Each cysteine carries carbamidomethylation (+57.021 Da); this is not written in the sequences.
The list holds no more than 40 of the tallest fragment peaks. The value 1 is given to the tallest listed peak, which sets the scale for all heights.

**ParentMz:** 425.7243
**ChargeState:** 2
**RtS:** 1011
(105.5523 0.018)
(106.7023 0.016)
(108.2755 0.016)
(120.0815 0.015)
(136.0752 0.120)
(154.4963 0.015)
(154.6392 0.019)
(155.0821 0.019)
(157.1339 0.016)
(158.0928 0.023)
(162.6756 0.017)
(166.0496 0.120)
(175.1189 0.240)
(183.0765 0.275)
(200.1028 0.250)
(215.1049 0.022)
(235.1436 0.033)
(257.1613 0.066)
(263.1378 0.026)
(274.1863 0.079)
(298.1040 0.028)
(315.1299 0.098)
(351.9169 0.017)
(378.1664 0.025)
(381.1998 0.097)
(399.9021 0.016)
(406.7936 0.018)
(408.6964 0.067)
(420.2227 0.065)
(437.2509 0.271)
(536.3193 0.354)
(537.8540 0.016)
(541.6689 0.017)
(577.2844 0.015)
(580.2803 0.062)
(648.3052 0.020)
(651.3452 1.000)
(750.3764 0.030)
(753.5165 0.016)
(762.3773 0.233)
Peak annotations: y1 +R 175.1189, y2 +V 274.1863, y3 +Y 437.2509, y4 +V 536.3193, y5 +D 651.3452, b2 +AQ 200.1028, b3 +D 315.1299, y1-NH3 158.0928, y2-NH3 257.1613, y3-NH3 420.2227, y6-NH3 762.3773, y6-H2O++ 381.1998, b2-NH3 183.0765, b3-NH3 298.1040, internal VY-CO 235.1436, internal VY 263.1378, internal DVY 378.1664, immonium Y 136.0752
Top candidate: AQDVYVR (prob. 99%)
Mods: none; Theoretical neutral mass: 849.4345 Da; Precursor error: -0.5 ppm; Matched intensity: 85%; Bond coverage: 5 of 6; Neutral mass: 849.434 Da

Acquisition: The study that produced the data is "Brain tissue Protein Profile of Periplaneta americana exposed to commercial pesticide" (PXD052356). Sample: Periplaneta americana. Recorded for this sample: material: brain tissue; treatment: commercial pesticide (Laxman Rekha). The enzyme used for digestion was trypsin. How were the spectra acquired? On Q Exactive, using HCD.